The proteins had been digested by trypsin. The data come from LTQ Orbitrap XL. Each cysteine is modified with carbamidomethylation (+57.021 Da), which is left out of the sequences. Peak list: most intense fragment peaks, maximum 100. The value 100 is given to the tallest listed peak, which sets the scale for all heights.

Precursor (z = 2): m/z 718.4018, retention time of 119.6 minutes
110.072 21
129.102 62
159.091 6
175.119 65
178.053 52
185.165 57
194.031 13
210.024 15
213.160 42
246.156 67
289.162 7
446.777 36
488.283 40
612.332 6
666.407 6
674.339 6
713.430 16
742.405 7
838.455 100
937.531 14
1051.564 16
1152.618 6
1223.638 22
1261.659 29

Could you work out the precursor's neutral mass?
Computed: 1434.789 Da. Method: (m/z − 1.00728) × 2.

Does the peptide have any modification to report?
The answer is no.

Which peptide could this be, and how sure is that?
LVATNVGDAVHALR
How sure: 99%

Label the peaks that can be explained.
175.119 y1
666.407 y6
838.455 y8
937.531 y9
1051.564 y10
1152.618 y11
1223.638 y12
612.332 y12++
213.160 b2
185.165 a2
110.072 imm(H)

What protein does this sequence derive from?
LysR family transcriptional regulator (PP_5337, Q88C46), residues 126 to 139.

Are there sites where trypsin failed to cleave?
No missed cleavages.